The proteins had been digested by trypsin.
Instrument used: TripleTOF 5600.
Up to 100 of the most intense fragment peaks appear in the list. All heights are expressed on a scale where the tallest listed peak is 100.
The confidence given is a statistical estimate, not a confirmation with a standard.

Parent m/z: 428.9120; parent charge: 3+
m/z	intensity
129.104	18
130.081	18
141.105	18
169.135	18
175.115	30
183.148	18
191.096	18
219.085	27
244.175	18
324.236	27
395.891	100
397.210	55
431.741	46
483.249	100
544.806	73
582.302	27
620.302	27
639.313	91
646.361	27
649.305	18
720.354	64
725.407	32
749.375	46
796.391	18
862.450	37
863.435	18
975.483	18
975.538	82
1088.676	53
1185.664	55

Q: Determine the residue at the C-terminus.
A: Arginine, symbol R.

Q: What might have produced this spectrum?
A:
1. VPLILEHGHGGR [almost certain, 99%]

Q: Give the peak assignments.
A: y1 (175.115); y5 (483.249); y6 (620.302); y7 (749.375); y8 (862.450); y9 (975.538); y10++ (544.806); y11 (1185.664); y11+++ (395.891); a2 (169.135); internal PLI (324.236)